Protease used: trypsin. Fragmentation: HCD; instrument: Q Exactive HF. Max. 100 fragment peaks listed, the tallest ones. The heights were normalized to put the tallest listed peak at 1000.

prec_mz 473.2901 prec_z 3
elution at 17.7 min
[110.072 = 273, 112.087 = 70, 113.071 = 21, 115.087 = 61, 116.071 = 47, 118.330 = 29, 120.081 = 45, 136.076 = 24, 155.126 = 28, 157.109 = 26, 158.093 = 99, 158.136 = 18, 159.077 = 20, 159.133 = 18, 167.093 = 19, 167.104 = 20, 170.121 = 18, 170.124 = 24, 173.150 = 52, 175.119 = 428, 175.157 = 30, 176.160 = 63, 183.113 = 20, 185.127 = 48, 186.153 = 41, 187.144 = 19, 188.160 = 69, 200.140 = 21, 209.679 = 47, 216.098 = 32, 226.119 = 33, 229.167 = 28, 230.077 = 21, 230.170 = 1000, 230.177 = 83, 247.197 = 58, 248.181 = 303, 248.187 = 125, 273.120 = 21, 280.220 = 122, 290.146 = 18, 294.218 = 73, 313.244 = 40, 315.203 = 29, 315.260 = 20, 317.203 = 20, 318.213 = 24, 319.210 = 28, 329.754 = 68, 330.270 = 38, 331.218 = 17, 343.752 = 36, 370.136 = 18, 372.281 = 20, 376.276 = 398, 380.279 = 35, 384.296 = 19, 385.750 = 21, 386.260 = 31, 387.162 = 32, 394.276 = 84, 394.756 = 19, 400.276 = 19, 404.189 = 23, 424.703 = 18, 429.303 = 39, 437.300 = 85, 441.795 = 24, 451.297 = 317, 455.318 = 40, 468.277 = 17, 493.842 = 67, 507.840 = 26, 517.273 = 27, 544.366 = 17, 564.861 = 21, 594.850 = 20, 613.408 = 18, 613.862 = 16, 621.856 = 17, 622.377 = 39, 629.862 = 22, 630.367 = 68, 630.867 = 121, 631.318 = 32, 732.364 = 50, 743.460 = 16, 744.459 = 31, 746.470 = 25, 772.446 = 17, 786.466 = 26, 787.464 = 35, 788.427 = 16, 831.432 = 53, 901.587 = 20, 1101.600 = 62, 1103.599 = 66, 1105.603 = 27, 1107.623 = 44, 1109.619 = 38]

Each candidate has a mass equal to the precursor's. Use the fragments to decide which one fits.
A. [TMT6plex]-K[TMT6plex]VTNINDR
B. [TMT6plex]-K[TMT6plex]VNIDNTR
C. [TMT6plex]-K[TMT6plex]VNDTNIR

Selected: A, [TMT6plex]-K[TMT6plex]VTNINDR. Matched b and y ions stand at 15 for A, 6 for B and 6 for C.

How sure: confident, 99%
What each peak is:
* 175.119 = y1
* 290.146 = y2
* 404.189 = y3
* 517.273 = y4
* 631.318 = y5
* 732.364 = y6
* 831.432 = y7
* 294.218 = b1(2+)
* 343.752 = b2(2+)
* 394.276 = b3(2+)
* 901.587 = b4
* 451.297 = b4(2+)
* 507.840 = b5(2+)
* 564.861 = b6(2+)
* 622.377 = b7(2+)
* 157.109 = y1-H2O
* 158.093 = y1-NH3
* 273.120 = y2-NH3
* 387.162 = y3-NH3
* 613.862 = b7-NH3(2+)
* 112.087 = imm R-NH3
* 230.170 = cleaved tag